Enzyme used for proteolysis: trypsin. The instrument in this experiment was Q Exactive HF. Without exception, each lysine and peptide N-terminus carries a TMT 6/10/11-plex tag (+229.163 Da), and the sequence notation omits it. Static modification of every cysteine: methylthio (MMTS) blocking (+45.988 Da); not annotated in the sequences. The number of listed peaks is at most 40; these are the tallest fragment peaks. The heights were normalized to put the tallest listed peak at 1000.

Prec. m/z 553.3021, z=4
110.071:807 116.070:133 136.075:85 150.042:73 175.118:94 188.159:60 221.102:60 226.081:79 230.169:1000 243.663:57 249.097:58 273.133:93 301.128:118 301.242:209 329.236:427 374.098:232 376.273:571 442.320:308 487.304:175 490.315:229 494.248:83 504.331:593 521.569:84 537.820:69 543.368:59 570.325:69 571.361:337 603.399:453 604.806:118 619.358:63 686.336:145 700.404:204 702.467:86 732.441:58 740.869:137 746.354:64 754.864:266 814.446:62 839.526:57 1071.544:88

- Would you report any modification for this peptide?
  Modifications to report: none.

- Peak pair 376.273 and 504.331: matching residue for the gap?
  With a residue mass of 128.059, glutamine (Q) matches the gap of 128.058.

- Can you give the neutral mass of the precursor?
  The value is 2209.179 Da, the product of (m/z − 1.00728) and 4.

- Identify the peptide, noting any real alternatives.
  VLEENQEHYHVVQK (confidence 99%)

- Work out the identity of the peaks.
  cleaved tag: 230.169
immonium H: 110.071
y2: 504.331
y1: 376.273
y3: 603.399
b1: 329.236
b3: 571.361
b2: 442.320
b10²⁺: 754.864
a1: 301.242
b4: 700.404
y2-NH3: 487.304
b9²⁺: 686.336
int HY: 301.128
b8²⁺: 604.806
int HY-CO: 273.133
b7: 1071.544
y4: 702.467
immonium Y: 136.075
y7²⁺: 570.325
b10-NH3²⁺: 746.354
b5: 814.446
a3: 543.368
y5: 839.526